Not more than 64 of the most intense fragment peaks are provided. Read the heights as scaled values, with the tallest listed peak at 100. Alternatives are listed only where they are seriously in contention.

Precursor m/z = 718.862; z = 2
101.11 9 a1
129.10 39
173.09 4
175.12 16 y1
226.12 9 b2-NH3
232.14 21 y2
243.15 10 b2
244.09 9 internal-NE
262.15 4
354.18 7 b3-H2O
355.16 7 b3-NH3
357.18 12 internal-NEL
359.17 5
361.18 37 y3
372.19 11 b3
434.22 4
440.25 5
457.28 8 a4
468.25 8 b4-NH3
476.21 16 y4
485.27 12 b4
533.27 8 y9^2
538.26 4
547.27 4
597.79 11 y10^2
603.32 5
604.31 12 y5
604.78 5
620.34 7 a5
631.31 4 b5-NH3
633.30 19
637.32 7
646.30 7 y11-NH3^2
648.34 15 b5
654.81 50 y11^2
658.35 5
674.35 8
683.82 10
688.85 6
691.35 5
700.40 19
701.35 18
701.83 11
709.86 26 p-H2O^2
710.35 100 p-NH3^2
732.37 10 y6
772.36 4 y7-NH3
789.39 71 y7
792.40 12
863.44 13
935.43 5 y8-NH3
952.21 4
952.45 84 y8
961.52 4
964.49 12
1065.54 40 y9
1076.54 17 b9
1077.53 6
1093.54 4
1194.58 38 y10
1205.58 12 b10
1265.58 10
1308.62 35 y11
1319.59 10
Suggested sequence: KNELYGQKDEGR
Probability correct: 0.99
Modifications: none
Elemental formula: C60H97N19O22
Calculated mass: 1435.7056 Da
Backbone bonds with an ion: 11 of 11
Source protein: 2-hydroxyglutaryl-CoA dehydratase (Component D) related protein (MMP0346, Q6M0C5)
Residues: 18-29
Species: Methanococcus maripaludis
Neutral mass: 1435.709 Da

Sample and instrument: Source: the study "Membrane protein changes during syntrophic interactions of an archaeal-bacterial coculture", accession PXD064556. The study's record names Nitratidesulfovibrio vulgaris str. Hildenborough and Methanococcus maripaludis S2. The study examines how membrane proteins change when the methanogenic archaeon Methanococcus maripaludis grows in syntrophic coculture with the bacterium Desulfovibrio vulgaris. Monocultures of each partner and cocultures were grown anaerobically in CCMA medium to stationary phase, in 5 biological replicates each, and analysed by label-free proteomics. Recorded for this sample: treatment: monoculture; material: whole cells; medium: CCMA medium, anaerobic, 37 °C; time: stationary phase. The digestion used trypsin. The instrument in this experiment was Orbitrap Exploris 480; ions were fragmented by HCD.